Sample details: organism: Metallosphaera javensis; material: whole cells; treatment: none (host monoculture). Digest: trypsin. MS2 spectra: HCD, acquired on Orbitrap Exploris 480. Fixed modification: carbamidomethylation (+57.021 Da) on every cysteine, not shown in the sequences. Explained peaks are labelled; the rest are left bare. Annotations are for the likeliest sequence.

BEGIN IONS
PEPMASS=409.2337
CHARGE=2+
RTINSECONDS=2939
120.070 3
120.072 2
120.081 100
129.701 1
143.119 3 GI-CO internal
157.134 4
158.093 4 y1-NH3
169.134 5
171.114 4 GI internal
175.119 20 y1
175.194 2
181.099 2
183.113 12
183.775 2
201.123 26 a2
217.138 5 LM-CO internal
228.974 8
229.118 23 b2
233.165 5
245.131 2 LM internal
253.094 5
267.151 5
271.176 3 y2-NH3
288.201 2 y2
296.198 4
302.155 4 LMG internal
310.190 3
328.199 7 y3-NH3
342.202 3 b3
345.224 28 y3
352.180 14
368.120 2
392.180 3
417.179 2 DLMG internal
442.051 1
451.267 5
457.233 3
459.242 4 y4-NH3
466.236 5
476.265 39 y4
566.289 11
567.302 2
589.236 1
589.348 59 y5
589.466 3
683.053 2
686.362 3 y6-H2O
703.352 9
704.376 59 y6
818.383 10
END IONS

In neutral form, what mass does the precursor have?
(m/z − 1.00728) × 2 = 816.453 Da.

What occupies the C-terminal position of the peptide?
Arginine, written R.

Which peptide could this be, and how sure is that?
- LDLMGIR (confidence 0.99)
Apparently also in the isolation window: FFLDHDYLR, 3+, precursor 409.20. Ions: y3 451.267, y4 566.289, y5 703.352, y6 818.383